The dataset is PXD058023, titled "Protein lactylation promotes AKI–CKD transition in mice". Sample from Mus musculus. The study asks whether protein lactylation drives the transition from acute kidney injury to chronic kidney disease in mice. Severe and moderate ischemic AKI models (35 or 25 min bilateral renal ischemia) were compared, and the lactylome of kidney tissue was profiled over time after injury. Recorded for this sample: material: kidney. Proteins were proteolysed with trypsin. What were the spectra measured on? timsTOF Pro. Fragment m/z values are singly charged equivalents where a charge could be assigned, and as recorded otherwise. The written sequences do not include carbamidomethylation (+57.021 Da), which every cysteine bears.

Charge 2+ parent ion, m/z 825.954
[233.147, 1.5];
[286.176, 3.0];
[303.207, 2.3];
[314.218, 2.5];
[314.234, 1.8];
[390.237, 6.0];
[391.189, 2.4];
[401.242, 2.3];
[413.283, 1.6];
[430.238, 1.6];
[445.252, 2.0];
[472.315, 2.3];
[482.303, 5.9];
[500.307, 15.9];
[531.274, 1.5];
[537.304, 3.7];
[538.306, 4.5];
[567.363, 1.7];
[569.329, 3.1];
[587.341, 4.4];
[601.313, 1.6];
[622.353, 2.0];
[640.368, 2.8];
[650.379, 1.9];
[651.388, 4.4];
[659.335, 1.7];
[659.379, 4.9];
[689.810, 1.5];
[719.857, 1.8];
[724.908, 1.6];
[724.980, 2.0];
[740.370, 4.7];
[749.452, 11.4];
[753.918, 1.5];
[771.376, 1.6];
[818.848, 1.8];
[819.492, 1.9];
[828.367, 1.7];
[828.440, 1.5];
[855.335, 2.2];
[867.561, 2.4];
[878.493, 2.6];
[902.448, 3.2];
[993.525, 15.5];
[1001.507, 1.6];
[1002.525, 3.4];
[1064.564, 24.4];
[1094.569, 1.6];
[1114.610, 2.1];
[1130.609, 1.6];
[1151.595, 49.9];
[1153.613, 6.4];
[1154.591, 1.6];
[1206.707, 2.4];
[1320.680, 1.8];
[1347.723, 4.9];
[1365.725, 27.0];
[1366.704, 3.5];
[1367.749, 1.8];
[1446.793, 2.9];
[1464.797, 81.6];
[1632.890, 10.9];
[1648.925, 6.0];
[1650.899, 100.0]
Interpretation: SVVK(+86.04)SADEVLFSGVK 0.90
Mods: hydroxyisobutyrylation on K4
Elemental formula: C74H123N17O25
Source protein: Sorting nexin-5 (Snx5, Q9D8U8)
Organism: Mus musculus
Neutral mass: 1649.893 Da
Order taken from the database: S1-V2, G13-K15
Assigned peaks: 303.207 y3, 390.237 y4, 537.304 y5, 650.379 y6, 749.452 y7, 878.493 y8, 993.525 y9, 1064.564 y10, 1151.595 y11, 1365.725 y12, 1464.797 y13, 286.176 b3, 500.307 b4, 587.341 b5, 902.448 b8, 1001.507 b9, 1114.610 b10, 1347.723 y12-H2O, 1446.793 y13-H2O, 482.303 b4-H2O, 569.329 b5-H2O, 640.368 b6-H2O, 472.315 a4, 1650.899 parent, 401.242 int VK(+86.04)S